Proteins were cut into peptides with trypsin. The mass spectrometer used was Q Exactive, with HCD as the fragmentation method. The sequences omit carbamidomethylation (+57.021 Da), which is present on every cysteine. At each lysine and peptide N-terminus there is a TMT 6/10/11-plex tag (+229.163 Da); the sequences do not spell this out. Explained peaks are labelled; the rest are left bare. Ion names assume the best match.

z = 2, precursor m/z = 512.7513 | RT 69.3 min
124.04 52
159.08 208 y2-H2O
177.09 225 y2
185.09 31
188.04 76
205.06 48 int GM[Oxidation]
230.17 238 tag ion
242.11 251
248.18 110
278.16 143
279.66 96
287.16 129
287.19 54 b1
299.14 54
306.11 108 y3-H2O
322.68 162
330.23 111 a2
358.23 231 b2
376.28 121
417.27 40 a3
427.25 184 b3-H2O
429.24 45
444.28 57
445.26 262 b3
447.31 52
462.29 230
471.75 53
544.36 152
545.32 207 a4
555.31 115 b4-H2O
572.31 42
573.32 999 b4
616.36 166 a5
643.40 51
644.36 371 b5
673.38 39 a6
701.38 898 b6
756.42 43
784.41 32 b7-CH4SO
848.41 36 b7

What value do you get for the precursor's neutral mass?
The neutral mass is 1023.488 Da, from (m/z − 1.00728) × 2.

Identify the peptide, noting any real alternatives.
GASQAGM[Oxidation]TG [99%]

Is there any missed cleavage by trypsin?
The peptide contains none.

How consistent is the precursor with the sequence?
Theoretical m/z = 512.7502, thus error = +2.2 ppm.

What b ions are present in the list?
b1, b2, b3, b4, b5, b6 and b7.

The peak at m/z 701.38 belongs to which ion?
The ion b6 accounts for m/z 701.38: the first 6 residues (GASQAG), charge 1+.